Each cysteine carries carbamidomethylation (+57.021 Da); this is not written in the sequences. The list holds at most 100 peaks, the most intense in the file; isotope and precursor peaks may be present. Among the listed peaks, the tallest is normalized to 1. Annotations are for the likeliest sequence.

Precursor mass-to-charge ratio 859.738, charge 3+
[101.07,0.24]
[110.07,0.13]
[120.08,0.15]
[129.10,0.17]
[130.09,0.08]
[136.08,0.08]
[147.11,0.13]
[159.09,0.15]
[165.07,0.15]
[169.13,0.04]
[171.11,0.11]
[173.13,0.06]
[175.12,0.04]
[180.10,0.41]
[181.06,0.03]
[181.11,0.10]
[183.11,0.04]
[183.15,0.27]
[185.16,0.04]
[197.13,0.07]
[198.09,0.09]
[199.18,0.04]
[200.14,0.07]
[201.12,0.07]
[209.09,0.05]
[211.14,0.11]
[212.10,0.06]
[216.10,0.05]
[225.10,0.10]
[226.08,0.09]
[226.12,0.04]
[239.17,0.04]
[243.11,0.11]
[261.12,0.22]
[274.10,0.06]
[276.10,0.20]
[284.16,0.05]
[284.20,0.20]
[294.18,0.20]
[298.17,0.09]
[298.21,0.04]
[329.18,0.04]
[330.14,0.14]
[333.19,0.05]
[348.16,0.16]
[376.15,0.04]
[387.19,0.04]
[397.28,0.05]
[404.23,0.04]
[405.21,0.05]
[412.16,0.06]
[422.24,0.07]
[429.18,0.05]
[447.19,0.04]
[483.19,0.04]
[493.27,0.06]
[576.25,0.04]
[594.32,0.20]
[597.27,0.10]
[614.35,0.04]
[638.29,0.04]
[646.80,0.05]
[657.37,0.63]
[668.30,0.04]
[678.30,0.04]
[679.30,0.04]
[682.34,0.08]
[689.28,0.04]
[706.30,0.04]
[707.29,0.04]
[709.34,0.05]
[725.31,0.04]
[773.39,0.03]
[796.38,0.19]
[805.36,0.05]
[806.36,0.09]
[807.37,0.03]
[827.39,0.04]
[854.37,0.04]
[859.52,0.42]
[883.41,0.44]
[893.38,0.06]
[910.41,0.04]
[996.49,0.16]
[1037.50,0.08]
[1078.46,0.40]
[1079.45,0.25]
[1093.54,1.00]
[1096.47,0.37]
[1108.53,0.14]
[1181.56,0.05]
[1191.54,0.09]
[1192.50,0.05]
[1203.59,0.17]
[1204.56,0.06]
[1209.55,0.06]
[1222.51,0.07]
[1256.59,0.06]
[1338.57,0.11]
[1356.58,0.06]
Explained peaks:
y1 147.11
y2 294.18
y3 422.24
y4 493.27
y5 594.32
y6 709.34
y7 796.38
y8 883.41
y9 996.49
y10 1093.54
b2 243.11
b3 429.18
b8 910.41
b10 1096.47
b11 1209.55
b12 1356.58
y1-H2O 129.10
y1-NH3 130.09
y3-H2O 404.23
y3-NH3 405.21
y11-H2O 1203.59
y11-NH3 1204.56
b2-H2O 225.10
b2-NH3 226.08
b3-NH3 412.16
b4-NH3 483.19
b6-H2O 706.30
b6-NH3 707.29
b7-H2O 805.36
b7-NH3 806.36
b8-NH3 893.38
b8-NH3++ 447.19
b10-H2O 1078.46
b11-H2O 1191.54
b12-H2O 1338.57
a1 101.07
a11 1181.56
LS-CO internal 173.13
LS-H2O internal 183.11
PL-CO internal 183.15
LS internal 201.12
PL internal 211.14
QP internal 226.12
LM[Oxidation] internal 261.12
SAD internal 274.10
M[Oxidation]Q internal 276.10
PLS internal 298.17
DLM[Oxidation] internal 376.15
SADL internal 387.19
H immonium 110.07
F immonium 120.08
W immonium 159.09
Peptide call: QNWASHVSADLM[Oxidation]QPLSSDTAQFK
ID confidence: firm, 99%
Other candidates: none
Molecular formula: C111H169N31O38S | Theoretical neutral mass: 2576.1966 Da | Share of listed intensity explained: 60% | Bonds covered: 16 of 22 | Stretches of unproven order: Q1-N2, A4-S8, A9-D10

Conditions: The sample was digested using trypsin. These spectra were measured on Q Exactive. Fragment peaks have been charge-reduced to 1+ wherever their charge could be determined.